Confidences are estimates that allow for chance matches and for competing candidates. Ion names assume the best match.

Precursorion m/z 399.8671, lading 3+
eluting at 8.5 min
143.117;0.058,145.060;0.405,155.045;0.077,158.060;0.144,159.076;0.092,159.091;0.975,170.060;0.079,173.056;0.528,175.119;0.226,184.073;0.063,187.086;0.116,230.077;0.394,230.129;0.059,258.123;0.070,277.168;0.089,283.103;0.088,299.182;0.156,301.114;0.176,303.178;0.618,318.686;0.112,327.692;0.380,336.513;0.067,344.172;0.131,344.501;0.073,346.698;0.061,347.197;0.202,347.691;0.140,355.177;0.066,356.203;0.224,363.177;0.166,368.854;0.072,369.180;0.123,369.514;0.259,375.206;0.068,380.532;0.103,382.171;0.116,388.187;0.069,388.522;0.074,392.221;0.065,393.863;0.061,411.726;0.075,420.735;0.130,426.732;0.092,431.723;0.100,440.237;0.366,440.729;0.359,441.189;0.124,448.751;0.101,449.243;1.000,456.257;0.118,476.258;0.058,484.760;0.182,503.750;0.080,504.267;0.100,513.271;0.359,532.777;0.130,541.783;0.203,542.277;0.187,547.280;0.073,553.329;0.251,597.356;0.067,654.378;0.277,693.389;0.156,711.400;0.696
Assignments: -
Possible peptides: unknown
Precursor neutral mass: 1196.579 Da

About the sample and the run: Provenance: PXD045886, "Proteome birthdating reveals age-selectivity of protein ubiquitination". Taxonomy: Homo sapiens. The protease used was trypsin. Mass spectrometer Orbitrap Fusion Lumos, fragmentation HCD.